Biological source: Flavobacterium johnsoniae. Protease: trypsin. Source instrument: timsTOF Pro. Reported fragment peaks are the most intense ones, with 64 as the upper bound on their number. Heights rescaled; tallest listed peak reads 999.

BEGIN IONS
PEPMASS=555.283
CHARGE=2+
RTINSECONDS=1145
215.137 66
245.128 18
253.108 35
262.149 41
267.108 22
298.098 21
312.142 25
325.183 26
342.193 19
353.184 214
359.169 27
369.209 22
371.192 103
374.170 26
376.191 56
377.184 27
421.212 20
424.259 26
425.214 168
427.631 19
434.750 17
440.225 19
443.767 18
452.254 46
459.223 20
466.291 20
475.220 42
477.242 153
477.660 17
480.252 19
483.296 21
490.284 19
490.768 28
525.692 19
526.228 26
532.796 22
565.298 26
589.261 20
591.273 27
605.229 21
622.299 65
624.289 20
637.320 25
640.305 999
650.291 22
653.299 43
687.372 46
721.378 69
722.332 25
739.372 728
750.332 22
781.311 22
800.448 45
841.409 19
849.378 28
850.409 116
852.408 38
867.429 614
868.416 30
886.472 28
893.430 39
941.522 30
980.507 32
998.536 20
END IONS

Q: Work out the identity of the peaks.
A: {"y5": 640.305, "y6": 739.372, "y7": 867.429, "b3-18": 353.184, "y7-18^2": 425.214, "y4": 477.242, "y7-17": 850.409, "b3": 371.192, "a2": 215.137, "y5-18": 622.299, "y3": 376.191, "b4-18": 452.254, "y2": 262.149, "y8": 980.507, "y8^2": 490.768, "y3-17": 359.169, "y5-17^2": 312.142, "y4-18": 459.223, "y2-17": 245.128}

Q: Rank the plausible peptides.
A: EIQVYTNSR
Estimated probability: 0.99

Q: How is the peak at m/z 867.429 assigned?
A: m/z 867.429, ion y7, the last 7 residues (QVYTNSR), charge 1+.

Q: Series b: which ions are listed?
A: b3.

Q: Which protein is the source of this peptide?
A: Two component transcriptional regulator, LytTR family (SAMN05444388_102482, A0A1M5JDD1), residues 219 to 227; number of other genes with the same peptide: 1.

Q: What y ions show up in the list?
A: y2, y3, y4, y5, y6, y7 and y8.